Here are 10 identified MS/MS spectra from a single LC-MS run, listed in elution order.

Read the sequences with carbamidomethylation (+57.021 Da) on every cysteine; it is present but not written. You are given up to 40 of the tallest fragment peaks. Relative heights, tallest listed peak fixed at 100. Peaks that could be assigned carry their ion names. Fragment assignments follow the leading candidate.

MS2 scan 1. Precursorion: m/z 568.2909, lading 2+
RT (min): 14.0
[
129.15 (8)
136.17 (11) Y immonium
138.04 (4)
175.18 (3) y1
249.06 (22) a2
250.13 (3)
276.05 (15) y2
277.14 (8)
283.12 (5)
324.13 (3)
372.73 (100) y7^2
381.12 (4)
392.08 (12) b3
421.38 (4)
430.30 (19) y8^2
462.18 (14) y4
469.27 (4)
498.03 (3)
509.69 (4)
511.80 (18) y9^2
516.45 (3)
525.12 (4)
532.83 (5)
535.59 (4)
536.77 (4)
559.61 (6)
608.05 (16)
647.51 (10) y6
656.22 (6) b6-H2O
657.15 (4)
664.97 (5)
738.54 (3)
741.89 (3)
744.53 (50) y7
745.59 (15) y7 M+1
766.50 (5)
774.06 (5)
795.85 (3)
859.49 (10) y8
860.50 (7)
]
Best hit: LYDPGKGETR
Confidence: confident
Alternative assignments: n/a
Molecular formula: C49H78N14O17 | Calculated monoisotopic mass: 1134.5669 Da | Mass error: +0.3 ppm | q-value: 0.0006 | Taxon: Methylorubrum extorquens | Measured neutral mass: 1134.567 Da

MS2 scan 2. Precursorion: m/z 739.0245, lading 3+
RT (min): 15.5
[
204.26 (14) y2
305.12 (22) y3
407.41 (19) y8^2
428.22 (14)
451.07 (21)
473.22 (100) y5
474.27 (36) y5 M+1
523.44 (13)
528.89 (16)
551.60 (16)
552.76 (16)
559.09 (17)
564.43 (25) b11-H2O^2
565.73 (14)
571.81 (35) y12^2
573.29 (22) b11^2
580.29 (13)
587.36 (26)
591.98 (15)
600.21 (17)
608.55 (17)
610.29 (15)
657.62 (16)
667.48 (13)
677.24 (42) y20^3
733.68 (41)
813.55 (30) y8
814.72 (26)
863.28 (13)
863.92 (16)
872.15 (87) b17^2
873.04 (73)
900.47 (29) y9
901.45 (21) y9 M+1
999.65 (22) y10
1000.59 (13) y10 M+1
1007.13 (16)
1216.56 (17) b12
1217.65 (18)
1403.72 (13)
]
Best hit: ADEQRDQSSGAAVSPKDPATGK
Confidence: fairly confident
Alternative assignments: n/a
Molecular formula: C89H147N29O37 | Calculated monoisotopic mass: 2214.0513 Da | Mass error: +0.2 ppm | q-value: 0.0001 | Measured neutral mass: 2214.052 Da

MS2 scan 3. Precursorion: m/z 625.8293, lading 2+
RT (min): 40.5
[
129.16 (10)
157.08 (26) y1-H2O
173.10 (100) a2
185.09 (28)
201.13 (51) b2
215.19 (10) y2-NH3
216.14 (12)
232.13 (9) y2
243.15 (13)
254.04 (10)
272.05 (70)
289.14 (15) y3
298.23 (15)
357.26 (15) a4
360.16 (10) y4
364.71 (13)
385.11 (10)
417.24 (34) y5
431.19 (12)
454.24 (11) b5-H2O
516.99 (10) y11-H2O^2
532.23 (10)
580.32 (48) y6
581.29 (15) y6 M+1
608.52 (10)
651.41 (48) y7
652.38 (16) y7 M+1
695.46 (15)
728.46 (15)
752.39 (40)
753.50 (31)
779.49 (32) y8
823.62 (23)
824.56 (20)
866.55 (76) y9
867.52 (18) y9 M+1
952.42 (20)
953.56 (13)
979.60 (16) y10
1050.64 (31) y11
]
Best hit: SIALSQAYGAGGR
Confidence: confident
Alternative assignments: n/a
Molecular formula: C53H87N17O18 | Calculated monoisotopic mass: 1249.6415 Da | Mass error: +2.0 ppm | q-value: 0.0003 | Taxon: Methylorubrum extorquens | Measured neutral mass: 1249.644 Da

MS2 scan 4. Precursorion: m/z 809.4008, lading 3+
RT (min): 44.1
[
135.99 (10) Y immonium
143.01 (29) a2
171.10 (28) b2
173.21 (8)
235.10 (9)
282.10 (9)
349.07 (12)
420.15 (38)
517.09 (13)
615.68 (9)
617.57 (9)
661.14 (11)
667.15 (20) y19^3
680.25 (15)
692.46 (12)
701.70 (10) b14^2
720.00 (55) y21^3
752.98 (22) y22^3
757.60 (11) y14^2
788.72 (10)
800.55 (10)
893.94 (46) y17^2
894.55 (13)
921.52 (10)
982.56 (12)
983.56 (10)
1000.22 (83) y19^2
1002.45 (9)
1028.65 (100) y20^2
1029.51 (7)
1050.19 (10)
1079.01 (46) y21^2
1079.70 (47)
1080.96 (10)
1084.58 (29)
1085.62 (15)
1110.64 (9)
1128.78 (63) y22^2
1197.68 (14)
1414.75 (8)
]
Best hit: AVVTGPDGSERPVHMGSYGIGPSR
Confidence: fairly confident
Alternative assignments: n/a
Molecular formula: C103H164N32O34S | Calculated monoisotopic mass: 2425.1808 Da | Mass error: -0.1 ppm | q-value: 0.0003 | Taxon: Methylorubrum extorquens | Measured neutral mass: 2425.181 Da

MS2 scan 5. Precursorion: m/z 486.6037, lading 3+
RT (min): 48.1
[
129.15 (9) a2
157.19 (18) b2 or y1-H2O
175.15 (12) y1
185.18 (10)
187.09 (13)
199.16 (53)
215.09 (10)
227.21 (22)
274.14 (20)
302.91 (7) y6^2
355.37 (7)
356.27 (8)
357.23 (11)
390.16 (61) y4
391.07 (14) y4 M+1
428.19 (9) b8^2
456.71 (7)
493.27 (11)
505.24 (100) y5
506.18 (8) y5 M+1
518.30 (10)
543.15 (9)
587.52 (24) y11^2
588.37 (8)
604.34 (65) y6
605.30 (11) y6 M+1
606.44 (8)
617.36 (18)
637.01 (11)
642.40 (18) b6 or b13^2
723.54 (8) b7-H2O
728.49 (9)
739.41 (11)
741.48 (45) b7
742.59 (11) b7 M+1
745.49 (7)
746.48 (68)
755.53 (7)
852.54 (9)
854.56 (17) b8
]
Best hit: VGKIEDVLVDGTGR
Confidence: confident
Alternative assignments: n/a
Molecular formula: C62H108N18O22 | Calculated monoisotopic mass: 1456.7886 Da | Mass error: +0.5 ppm | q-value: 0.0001 | Measured neutral mass: 1456.789 Da

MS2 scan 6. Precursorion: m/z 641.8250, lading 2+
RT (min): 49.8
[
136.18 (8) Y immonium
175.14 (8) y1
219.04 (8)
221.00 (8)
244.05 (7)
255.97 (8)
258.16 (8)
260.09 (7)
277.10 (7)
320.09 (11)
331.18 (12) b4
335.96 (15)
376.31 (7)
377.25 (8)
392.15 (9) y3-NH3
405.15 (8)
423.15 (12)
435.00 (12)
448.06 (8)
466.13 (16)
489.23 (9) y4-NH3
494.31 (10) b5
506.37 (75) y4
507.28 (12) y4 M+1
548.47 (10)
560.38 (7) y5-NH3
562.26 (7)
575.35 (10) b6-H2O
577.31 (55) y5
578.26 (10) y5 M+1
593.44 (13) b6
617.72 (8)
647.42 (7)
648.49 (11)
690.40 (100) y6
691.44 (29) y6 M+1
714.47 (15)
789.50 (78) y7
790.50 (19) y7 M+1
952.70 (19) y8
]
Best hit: ASDGYVLAPAYR
Confidence: confident
Alternative assignments: n/a
Molecular formula: C58H87N15O18 | Calculated monoisotopic mass: 1281.6354 Da | Mass error: +0.1 ppm | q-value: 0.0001 | Measured neutral mass: 1281.635 Da

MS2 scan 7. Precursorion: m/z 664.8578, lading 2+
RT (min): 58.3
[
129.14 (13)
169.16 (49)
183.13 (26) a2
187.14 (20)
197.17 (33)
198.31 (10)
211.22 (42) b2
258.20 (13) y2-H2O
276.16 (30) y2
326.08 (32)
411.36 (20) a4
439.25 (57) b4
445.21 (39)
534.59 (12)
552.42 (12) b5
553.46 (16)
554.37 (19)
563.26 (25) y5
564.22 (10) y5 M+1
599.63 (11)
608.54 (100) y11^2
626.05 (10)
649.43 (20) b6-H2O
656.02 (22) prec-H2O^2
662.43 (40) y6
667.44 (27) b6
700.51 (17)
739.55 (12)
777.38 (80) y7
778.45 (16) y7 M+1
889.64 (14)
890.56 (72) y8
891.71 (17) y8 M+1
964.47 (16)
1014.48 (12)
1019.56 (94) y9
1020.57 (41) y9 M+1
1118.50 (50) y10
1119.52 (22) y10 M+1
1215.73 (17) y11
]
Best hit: LPVEIDVASETR
Confidence: confident
Alternative assignments: n/a
Molecular formula: C57H97N15O21 | Calculated monoisotopic mass: 1327.6983 Da | Mass error: +2.0 ppm | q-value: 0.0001 | Taxon: Methylorubrum extorquens | Measured neutral mass: 1327.701 Da

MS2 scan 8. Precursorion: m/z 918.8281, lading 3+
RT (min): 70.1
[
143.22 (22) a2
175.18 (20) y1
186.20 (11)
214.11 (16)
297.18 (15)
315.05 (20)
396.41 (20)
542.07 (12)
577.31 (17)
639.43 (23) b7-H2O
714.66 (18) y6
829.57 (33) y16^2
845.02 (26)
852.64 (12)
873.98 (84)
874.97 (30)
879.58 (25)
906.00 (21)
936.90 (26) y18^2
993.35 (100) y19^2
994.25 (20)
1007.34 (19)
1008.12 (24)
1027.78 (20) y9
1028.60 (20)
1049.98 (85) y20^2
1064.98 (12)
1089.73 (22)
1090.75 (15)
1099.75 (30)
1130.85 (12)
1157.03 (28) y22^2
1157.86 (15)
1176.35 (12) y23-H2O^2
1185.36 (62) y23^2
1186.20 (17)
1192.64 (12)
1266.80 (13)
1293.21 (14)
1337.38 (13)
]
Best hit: GISQGDVILDVAGTSVSKPSEVQAQIR
Confidence: fairly confident
Alternative assignments: n/a
Molecular formula: C117H200N34O42 | Calculated monoisotopic mass: 2753.4559 Da | Mass error: +2.4 ppm | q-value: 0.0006 | Measured neutral mass: 2753.462 Da

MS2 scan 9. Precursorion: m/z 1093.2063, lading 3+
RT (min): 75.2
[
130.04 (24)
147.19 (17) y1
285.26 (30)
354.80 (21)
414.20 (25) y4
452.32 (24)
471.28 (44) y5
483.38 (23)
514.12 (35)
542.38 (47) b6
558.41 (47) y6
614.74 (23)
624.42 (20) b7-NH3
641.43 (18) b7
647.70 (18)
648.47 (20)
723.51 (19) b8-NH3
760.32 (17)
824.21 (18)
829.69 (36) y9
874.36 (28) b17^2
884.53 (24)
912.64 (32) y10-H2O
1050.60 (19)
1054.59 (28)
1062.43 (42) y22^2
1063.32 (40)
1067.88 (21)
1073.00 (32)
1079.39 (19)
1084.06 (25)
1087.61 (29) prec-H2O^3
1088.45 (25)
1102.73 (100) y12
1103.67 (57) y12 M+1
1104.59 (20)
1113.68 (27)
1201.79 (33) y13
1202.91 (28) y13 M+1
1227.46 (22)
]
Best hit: AGENGIVVANQTPFYGESGGQVGDTGTISGPGLK
Confidence: fairly confident
Alternative assignments: n/a
Molecular formula: C141H221N39O51 | Calculated monoisotopic mass: 3276.5899 Da | Mass error: +2.2 ppm | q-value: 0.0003 | Taxon: Methylorubrum extorquens | Measured neutral mass: 3276.597 Da

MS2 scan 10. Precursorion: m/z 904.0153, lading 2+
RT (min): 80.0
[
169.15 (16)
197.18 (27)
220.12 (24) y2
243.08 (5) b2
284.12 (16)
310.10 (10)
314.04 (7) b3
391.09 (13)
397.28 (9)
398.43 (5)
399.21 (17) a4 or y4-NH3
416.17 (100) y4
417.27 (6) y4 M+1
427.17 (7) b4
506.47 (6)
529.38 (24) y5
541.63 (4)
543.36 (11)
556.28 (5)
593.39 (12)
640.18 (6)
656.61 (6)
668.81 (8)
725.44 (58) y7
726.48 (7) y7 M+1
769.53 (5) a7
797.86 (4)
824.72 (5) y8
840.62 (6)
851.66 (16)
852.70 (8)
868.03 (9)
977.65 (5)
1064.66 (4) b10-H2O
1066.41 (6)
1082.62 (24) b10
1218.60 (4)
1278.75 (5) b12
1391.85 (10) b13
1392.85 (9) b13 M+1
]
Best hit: IEAILKEEGVPVLPVSN
Confidence: confident
Alternative assignments: n/a
Molecular formula: C82H139N19O26 | Calculated monoisotopic mass: 1806.0139 Da | Mass error: +1.2 ppm | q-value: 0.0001 | Measured neutral mass: 1806.016 Da

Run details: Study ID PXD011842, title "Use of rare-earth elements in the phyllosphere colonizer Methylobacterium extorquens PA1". organism=Methylorubrum extorquens PA1. Recorded for this sample: strain: PA1; material: bacterial cells. Cleaved with trypsin. Recorded with HCD fragmentation (instrument: Orbitrap Fusion). Fragments were measured at unit resolution, so match them within 0.5 m/z.